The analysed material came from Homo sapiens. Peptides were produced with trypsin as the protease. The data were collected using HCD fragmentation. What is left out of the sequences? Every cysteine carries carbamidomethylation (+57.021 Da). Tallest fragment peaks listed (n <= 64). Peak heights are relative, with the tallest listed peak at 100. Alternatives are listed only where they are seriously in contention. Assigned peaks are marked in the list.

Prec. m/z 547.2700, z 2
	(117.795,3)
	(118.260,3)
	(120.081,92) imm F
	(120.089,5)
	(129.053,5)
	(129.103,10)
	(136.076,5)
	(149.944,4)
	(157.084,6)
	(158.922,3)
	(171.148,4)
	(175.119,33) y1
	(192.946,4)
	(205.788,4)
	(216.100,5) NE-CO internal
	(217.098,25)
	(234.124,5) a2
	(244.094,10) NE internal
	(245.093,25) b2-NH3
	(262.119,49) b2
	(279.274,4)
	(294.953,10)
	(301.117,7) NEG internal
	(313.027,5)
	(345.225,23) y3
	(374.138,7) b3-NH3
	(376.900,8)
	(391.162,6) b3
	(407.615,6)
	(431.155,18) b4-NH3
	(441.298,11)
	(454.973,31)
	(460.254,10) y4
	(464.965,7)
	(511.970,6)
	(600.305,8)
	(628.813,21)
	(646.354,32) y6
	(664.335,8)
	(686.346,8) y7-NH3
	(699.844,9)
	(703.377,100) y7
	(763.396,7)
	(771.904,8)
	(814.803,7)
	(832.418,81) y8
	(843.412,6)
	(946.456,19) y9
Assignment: FNEGVSN[Deamidated]AVR
Assignment confidence: confident, 99%
PTMs: deamidation on N7 | Chemical formula: C46H72N14O17 | Cleavages seen: 7 of 9 | From protein: Chromosome transmission fidelity protein 18 homolog (CHTF18, Q8WVB6) | Taxon: Homo sapiens | Observed mass: 1092.525 Da